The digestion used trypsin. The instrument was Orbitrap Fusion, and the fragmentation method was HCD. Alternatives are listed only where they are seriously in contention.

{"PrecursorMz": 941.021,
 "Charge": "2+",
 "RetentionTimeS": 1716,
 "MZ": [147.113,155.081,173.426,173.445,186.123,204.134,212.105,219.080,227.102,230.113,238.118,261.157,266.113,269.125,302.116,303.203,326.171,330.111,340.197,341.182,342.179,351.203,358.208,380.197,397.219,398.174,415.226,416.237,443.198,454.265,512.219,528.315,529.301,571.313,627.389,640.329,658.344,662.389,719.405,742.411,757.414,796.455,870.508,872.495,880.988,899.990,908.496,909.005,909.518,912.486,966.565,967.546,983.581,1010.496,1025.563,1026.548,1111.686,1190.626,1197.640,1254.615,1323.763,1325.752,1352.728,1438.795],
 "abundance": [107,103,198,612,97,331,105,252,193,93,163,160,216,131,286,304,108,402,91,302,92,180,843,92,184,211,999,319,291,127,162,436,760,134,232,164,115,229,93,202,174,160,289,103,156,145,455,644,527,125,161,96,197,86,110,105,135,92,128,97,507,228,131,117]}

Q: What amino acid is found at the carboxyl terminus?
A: It is lysine (K).

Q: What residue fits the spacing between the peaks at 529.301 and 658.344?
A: That is a gap of 129.043, so it matches glutamate (E) (residue mass 129.043).

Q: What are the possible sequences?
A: KAQ[+0.9840]ELINNIVVEPEVGK
Conf.: high

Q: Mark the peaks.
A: y1+ (147.11), y2-H2O+ (186.12), y2+ (204.13), y3+ (303.20), internal VEP (326.17), internal INN (342.18), y4-NH3+ (415.23), y5+ (529.30), b5+ (571.31), y6-H2O+ (640.33), y6+ (658.34), y7+ (757.41), b8+ (912.49), b9+ (1025.56), y11+ (1197.64), b12+ (1352.73)

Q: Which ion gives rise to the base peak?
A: mz=415.226; ion=y4-NH3+; description=the last 4 residues (EVGK), charge 1+ after loss of ammonia

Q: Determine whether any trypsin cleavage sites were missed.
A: The number of missed sites is 1: after K1.

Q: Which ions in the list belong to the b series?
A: b5, b8, b9 and b12.